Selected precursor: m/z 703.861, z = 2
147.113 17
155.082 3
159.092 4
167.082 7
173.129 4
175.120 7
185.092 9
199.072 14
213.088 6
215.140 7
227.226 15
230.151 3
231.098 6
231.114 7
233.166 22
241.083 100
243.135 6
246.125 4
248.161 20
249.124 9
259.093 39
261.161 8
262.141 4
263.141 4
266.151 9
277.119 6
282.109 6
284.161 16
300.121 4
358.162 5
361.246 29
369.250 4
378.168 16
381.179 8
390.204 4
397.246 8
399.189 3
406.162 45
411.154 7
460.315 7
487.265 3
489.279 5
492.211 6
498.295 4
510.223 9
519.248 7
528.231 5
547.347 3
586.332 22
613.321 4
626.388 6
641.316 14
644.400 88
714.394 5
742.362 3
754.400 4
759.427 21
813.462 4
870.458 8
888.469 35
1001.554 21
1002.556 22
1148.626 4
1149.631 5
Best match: (ac)-SEFLEDPSVLTK
Match probability: 0.99
Mods: acetylation on the N-terminus
Elemental formula: C63H99N13O23
Bond coverage: 10 of 11
Protein match: Thymopoietin a (tmpoa, Q5RGX4)
Taxon: Danio rerio
Precursor neutral mass: 1405.707 Da
Residues the ladder does not order: S1-E2
Fragment ions:
147.113  y1
167.082  int. PS-H2O
185.092  int. PS
213.088  int. DP
215.140  int. LT
230.151  y2-H2O
231.098  a2
233.166  int. FL-CO
241.083  b2-H2O
243.135  int. LE
248.161  y2
249.124  int. EF-CO
259.093  b2
261.161  int. FL
266.151  int. PSV-H2O
277.119  int. EF
282.109  int. DPS-H2O
284.161  int. PSV
300.121  int. DPS
358.162  int. LED
361.246  y3
378.168  a3
390.204  int. EFL
397.246  int. PSVL
399.189  int. DPSV
406.162  b3
460.315  y4
498.295  int. PSVLT
519.248  b4
547.347  y5
626.388  y6-H2O
644.400  y6
759.427  y7
870.458  y8-H2O
888.469  y8
1001.554  y9
1002.556  y9 13C
1148.626  y10
1149.631  y10 13C

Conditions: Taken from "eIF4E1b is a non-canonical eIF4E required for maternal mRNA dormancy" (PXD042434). Derived from Danio rerio. Enzyme: trypsin. The spectra were recorded with HCD fragmentation.